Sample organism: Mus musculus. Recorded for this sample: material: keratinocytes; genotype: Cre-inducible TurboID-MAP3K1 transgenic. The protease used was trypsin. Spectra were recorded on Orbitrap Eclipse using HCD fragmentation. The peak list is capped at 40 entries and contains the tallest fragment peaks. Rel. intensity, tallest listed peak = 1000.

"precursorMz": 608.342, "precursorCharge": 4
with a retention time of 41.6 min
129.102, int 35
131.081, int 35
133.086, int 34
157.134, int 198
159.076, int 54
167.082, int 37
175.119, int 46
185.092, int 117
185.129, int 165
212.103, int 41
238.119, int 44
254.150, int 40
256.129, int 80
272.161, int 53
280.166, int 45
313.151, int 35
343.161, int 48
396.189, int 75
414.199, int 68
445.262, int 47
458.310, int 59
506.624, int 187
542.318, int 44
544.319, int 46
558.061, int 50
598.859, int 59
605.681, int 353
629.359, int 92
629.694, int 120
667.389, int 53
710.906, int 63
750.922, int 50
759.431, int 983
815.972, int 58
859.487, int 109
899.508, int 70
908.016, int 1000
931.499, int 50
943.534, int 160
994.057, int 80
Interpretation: IASATTAPSIPSHLSPGLRDVALR
Confidence: near certain, 99%
PTMs: none | Molecular formula: C106H180N32O33 | Calculated mass: 2429.3391 Da | Backbone bonds with an ion: 14 of 23 | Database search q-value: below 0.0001 | From protein: Mitogen-activated protein kinase kinase kinase 1 (Map3k1, F8VQ72) | Species: Mus musculus | Measured neutral mass: 2429.339 Da | Order not shown by the fragments: I1-A2, A4-T5, S15-D20, V21-L23
Fragment ions:
131.081,internal-AS-CO
157.134,a2
159.076,internal-AS
167.082,internal-PS-H2O
175.119,y1
185.092,internal-PS
185.129,b2
238.119,internal-APS-H2O
254.150,b3-H2O
256.129,internal-APS
272.161,b3
445.262,y12+++
458.310,y4
506.624,y14+++
542.318,y10++
544.319,y15+++
598.859,y11++
605.681,y17+++
629.359,y18+++
629.694,y18+++ M+1
667.389,y12++
710.906,y13++
750.922,y14-NH3++
759.431,y14++
815.972,y15++
859.487,y16++
899.508,y17-NH3++
908.016,y17++
943.534,y18++
994.057,y19++